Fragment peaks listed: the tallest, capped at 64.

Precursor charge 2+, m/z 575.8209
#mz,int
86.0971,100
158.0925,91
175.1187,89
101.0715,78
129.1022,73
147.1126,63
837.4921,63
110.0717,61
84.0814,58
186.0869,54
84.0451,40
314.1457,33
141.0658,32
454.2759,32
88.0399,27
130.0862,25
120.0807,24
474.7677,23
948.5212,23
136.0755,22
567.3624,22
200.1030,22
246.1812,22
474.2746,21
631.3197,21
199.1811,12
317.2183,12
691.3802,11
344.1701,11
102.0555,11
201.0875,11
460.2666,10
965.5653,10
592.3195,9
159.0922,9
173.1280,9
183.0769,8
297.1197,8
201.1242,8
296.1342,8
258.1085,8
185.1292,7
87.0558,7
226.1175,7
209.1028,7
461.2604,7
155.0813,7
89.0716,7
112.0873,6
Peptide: NAQGNVLHAVK (very high)
Molecular formula: C49H83N17O15
Error: +1.6 ppm
Backbone bonds with an ion: 7 of 10
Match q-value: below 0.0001
Annotated peaks:
L/I immonium	86.0971
a2+	158.0925
Q immonium	101.0715
y1-H2O+	129.1022
y1+	147.1126
y8+	837.4921
H immonium	110.0717
K-NH3 immonium	84.0814
b2+	186.0869
Q-NH3 immonium	84.0451
b3+	314.1457
y4+	454.2759
y1-NH3+	130.0862
y9-NH3++	474.7677
y9-NH3+	948.5212
y5+	567.3624
int AQ	200.1030
y2+	246.1812
y3+	317.2183
b3-NH3+	297.1197
b3-H2O+	296.1342
a1+	87.0558
int HA	209.1028

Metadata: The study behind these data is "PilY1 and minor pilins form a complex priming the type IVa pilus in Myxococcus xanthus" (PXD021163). This one is from Myxococcus xanthus DK 1622. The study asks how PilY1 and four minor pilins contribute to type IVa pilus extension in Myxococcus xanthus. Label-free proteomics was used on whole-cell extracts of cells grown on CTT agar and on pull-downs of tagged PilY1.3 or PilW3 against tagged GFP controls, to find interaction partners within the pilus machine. Recorded for this sample: strain: DK1622 derivative. Digestion was done with trypsin. The experiment used Q Exactive as its mass spectrometer.